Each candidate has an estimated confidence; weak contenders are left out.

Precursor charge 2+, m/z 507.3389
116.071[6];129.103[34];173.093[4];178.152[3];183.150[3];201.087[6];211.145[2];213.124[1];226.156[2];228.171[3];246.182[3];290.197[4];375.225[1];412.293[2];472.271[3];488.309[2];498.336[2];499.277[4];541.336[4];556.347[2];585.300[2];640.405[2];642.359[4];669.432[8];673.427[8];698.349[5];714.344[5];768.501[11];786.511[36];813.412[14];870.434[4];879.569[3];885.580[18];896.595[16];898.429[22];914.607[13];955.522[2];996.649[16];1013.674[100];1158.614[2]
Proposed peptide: KVLGKIEKV (99%)
Molecular formula: C47H88N12O12
Calculated mass: 1012.6645 Da
Share of listed intensity explained: 55%
Backbone bonds with an ion: 7 of 8
From protein: Lipopolysaccharide-responsive and beige-like anchor protein (LRBA, P50851)
Taxon: Homo sapiens
Neutral mass: 1012.663 Da
Order taken from the database: G4-K5
Fragment assignments: 1013.67 [prec+]; 786.51 [y7+]; 885.58 [y8+]; 896.60 [b8+]; 768.50 [b7+]; 673.43 [y6+]; 246.18 [y2+]; 228.17 [b2+]; 879.57 [b8-NH3+]; 498.34 [prec-H2O++]; 412.29 [int. LGKI]; 488.31 [y4+]; 211.15 [b2-NH3+]; 375.23 [y3+]

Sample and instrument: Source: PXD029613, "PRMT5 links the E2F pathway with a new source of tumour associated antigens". Origin (species): Homo sapiens. Sample details: strain: HCT116; material: colon cancer cells. Digestion protocol: none (no protease). Mass spectrometer: Orbitrap Fusion Lumos.